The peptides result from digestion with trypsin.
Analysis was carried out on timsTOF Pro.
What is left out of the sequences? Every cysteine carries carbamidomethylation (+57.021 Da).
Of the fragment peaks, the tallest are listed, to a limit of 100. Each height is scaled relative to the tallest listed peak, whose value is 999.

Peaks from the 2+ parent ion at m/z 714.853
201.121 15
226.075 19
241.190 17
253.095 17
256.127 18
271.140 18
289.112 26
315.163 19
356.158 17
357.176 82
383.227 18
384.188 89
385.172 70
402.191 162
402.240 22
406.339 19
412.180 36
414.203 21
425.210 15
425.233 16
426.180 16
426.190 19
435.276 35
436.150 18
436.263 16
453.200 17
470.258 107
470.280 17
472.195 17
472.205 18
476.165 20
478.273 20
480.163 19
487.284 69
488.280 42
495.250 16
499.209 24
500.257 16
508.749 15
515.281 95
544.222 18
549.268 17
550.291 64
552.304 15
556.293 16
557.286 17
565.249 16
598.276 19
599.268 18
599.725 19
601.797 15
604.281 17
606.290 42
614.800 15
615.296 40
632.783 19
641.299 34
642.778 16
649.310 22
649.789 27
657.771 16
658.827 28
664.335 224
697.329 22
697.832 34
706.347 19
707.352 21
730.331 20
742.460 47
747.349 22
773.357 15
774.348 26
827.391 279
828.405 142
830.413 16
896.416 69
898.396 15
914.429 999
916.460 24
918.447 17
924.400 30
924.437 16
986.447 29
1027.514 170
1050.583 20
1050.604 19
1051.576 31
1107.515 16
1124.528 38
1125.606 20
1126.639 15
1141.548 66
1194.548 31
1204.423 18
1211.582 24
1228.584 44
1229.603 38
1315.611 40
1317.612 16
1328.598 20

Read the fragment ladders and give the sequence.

Taking the precursor at m/z 714.853 with its charge of 2+, we get a neutral mass of 1427.691 Da.

y ladder as read from the C-terminus, with water plus a proton (19.018) as the base:
y? 435.276: +416.258 = a stretch that the mass alone does not identify
y? 550.291: +115.015 = D
y? 664.335: +114.044 = N
y? 827.391: +163.056 = Y
y? 914.429: +87.038 = S
y? 1027.514: +113.085 = L/I
y? 1141.548: +114.034 = N
y? 1228.584: +87.036 = S
y? 1315.611: +87.027 = S
Intact peptide (MH+) less the final y ion: 113.09 = L/I

Stepping through the b ions from the N-terminus, beginning from a proton (1.007):
b2 201.121: +200.114 = a mass that would fit L/I + S, or T + V
b4 402.191: +201.070 = a mass that would fit N + S
b5 515.281: +113.090 = L/I

The steps fix LSSNLSYND{416.258}, where a mass stands for residues that they leave open. I and L are not distinguished.

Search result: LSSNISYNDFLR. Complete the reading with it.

416.258 Da is FLR, whose residues add up to 416.254.
Peptide mass: 1427.704 Da (calculated).

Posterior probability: 99%
Matched peaks: y7 at 914.429 | y6 at 827.391 | y5 at 664.335 | y8 at 1027.514 | b4 at 402.191 | b5 at 515.281 | b4-H2O at 384.188 | b4-NH3 at 385.172 | y7-H2O at 896.416 | a5 at 487.284 | y9 at 1141.548 | y4 at 550.291 | y10 at 1228.584 | y10-NH3(2+) at 606.290 | y11 at 1315.611 | y9-NH3 at 1124.528 | y3 at 435.276 | y11-NH3(2+) at 649.789 | SSN internal at 289.112 | y10-NH3 at 1211.582 | y11-H2O(2+) at 649.310 | b7-H2O at 747.349 | y6(2+) at 414.203 | precursor-NH3(2+) at 706.347 | SNI internal at 315.163 | y10(2+) at 614.800 | b2 at 201.121